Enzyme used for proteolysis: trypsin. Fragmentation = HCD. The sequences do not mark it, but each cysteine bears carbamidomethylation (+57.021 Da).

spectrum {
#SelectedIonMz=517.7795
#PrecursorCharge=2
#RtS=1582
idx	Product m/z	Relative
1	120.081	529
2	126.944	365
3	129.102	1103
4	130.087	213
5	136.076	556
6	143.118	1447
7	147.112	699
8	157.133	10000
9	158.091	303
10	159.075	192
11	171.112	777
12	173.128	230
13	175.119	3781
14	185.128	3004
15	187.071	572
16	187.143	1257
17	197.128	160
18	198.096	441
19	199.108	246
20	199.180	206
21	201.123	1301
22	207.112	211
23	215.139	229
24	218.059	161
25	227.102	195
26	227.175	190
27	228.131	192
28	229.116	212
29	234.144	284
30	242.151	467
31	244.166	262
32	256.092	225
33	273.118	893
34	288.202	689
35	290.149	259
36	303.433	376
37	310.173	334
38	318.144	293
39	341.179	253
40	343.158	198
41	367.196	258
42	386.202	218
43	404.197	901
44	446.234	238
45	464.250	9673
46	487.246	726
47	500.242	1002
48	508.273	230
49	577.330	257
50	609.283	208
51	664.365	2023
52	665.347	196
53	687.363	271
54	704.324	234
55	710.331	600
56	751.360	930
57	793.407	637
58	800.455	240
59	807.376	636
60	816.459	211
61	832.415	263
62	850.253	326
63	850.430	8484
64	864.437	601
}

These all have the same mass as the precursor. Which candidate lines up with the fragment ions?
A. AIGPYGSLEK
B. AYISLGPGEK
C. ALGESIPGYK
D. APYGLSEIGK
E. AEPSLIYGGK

Candidate C: ALGESIPGYK.

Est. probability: 99%
Identified fragments: {"y1": 147.11, "y2": 310.17, "y3": 367.20, "y4": 464.25, "y5": 577.33, "y6": 664.37, "y7": 793.41, "y8": 850.43, "b2": 185.13, "b3": 242.15, "y1-H2O": 129.10, "y1-NH3": 130.09, "y8-H2O": 832.42, "a2": 157.13, "internal-LG-CO": 143.12, "internal-GE-CO": 159.08, "internal-LG": 171.11, "internal-SI-CO": 173.13, "internal-GE": 187.07, "internal-SI": 201.12, "internal-PGY": 318.14, "Imm-Y": 136.08}